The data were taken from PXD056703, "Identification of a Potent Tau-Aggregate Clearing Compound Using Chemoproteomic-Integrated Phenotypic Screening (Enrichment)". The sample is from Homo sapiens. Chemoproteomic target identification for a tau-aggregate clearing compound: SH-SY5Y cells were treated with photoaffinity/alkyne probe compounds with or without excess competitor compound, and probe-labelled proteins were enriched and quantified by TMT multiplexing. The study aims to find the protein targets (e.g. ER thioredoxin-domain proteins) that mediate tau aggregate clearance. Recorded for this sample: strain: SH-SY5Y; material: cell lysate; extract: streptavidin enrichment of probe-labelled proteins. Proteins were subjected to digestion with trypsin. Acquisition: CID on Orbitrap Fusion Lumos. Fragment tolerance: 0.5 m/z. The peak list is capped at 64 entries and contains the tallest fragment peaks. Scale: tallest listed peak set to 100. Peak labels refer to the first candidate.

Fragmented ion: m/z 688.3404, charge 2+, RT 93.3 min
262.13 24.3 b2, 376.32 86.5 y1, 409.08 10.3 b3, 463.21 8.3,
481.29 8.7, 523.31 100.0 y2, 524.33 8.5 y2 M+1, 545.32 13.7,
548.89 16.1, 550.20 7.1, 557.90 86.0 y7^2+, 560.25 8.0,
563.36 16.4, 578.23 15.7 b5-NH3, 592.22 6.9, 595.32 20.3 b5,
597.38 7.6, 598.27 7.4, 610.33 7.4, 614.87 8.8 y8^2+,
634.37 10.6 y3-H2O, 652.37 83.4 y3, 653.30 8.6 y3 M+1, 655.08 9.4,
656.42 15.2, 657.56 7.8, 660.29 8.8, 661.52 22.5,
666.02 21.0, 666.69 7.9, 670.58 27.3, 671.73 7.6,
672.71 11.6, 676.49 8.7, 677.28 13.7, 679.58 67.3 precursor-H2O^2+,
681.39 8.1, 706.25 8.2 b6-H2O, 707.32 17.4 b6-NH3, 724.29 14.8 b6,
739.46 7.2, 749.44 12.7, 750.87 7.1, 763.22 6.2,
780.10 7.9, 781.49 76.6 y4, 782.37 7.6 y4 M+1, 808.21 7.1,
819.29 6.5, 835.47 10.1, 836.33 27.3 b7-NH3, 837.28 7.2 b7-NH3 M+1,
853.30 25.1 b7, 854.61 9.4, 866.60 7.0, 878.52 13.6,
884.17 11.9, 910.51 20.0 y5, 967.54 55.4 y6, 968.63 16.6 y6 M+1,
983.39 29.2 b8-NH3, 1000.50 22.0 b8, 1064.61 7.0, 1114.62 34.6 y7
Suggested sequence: FNFGEEEFK[+229.1629] 0.99
Mods: a TMT 6/10/11-plex tag on K9 | Elemental formula: C62[13C]4H91N12[15N]O19 | Mass error: +0.3 ppm | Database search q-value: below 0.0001 | From protein: ATP-dependent RNA helicase DDX1 (DDX1, Q92499) | Residues whose order the peaks leave open: none